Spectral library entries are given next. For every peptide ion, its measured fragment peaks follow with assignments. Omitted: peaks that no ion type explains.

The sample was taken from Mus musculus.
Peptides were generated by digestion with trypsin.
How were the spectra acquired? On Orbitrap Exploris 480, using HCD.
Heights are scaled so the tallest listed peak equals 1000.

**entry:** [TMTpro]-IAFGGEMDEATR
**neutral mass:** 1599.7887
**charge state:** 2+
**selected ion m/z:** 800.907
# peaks
158.09(129) y1-NH3
175.12(403) y1
259.14(97) y2-NH3
305.21(320) cleaved tag
347.20(317) y3
390.30(326) a1
418.30(439) b1
476.25(1000) y4
489.34(261) b2
591.27(71) y5
636.41(126) b3
722.32(207) y6
879.49(197) b6
965.40(202) y9
1112.47(192) y10
1125.56(133) b8
1183.51(510) y11
Estimated probability: 0.99

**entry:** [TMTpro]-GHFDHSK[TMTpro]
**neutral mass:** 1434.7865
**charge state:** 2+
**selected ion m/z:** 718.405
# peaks
110.07(82) imm H
305.21(206) cleaved tag
362.24(277) b1
400.16(95) int. HFD
451.32(320) y1
471.30(237) a2
499.30(433) b2
538.35(571) y2
618.37(202) a3
646.37(205) b3
657.40(102) y3-H2O
675.41(813) y3
709.40(73) prec-H2O++
761.39(1000) b4
790.44(228) y4
870.46(221) a5
898.45(272) b5
937.51(212) y5
957.49(69) a6
967.48(59) b6-H2O
985.49(123) b6
1074.57(94) y6
Estimated probability: 0.99

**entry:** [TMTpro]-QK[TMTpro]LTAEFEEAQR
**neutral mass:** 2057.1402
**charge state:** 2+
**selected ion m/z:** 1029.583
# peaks
175.12(919) y1
286.15(135) y2-NH3
303.18(142) y2
305.21(326) cleaved tag
374.22(882) y3
405.28(138) a1
433.27(458) b1
503.26(891) y4
632.30(184) y5
640.40(234) b6++
713.93(143) b7++
778.46(279) b8++
779.37(1000) y6
813.45(151) y11++
842.98(389) b9++
865.58(390) b2
878.50(150) b10++
908.41(235) y7
978.66(250) b3
979.45(385) y8
1020.58(211) prec-H2O++
1021.07(409) prec-NH3++
1079.71(172) b4
1080.50(545) y9
1193.58(452) y10
1279.79(205) b6
1625.89(285) y11
Estimated probability: 0.99

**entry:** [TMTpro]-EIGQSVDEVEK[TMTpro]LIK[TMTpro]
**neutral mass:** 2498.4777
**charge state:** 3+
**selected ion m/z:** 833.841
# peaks
305.21(454) cleaved tag
406.26(225) a1
434.26(1000) b1
451.32(999) y1
547.34(347) b2
555.40(137) y4++
564.41(360) y2
604.36(164) b3
677.49(265) y3
732.42(290) b4
819.46(219) b5
912.01(257) b11++
968.55(255) b12++
1025.09(123) b13++
1033.55(338) b7
1162.60(259) b8
1261.66(134) b9
1390.71(131) b10
Estimated probability: 0.99